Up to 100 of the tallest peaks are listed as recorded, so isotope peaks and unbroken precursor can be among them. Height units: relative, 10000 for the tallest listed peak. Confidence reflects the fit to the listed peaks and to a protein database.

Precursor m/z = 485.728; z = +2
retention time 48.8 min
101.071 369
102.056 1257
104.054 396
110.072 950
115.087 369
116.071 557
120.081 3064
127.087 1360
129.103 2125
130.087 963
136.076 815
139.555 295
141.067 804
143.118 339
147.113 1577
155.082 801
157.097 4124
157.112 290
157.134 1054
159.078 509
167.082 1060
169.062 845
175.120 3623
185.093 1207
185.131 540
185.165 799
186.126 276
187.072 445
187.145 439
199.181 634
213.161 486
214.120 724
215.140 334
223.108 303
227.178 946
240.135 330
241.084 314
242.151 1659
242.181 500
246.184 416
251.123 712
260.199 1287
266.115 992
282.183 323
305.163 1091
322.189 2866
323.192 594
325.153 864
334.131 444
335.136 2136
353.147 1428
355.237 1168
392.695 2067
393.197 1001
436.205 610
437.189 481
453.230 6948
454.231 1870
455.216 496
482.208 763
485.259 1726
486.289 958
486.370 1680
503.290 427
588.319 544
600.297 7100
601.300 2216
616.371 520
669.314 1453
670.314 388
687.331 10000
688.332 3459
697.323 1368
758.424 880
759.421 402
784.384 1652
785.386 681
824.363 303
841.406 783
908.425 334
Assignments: 175.120 [y1], 322.189 [y2], 453.230 [y3], 600.297 [y4], 687.331 [y5], 784.384 [y6], 392.695 [y6++], 841.406 [y7], 187.072 [b2], 305.163 [y2-NH3], 436.205 [y3-NH3], 669.314 [y5-H2O], 169.062 [b2-H2O], 266.115 [b3-H2O], 353.147 [b4-H2O], 102.056 [a1], 159.078 [a2], 127.087 [int. GP-CO], 155.082 [int. GP], 157.097 [int. PS-CO], 167.082 [int. PS-H2O], 185.093 [int. PS], 104.054 [immonium M], 120.081 [immonium F], 323.192 [y2 13C], 393.197 [y6++ 13C], 454.231 [y3 13C], 601.300 [y4 13C], 670.314 [y5-H2O 13C], 688.332 [y5 13C], 785.386 [y6 13C]
Sequence: EGPSFMFR 99%
Chemical formula: C44H63N11O12S
Theoretical neutral mass: 969.4378 Da
Intensity explained: 64%
Backbone bonds with an ion: 7 of 7
Source protein: Mitochondrial dicarboxylate transporter (DIC1, Q06143)
Residues: 256-263
Protein's organism: Saccharomyces cerevisiae
Observed mass: 969.441 Da
Residues the ladder does not order: none

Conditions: Organism(s): Saccharomyces cerevisiae. Sample conditions: material: mitochondria; genotype: wild type; method: Orbitrap Exploris 480, DDA positive mode. Proteolytic enzyme: trypsin. The experiment used HCD for fragmentation.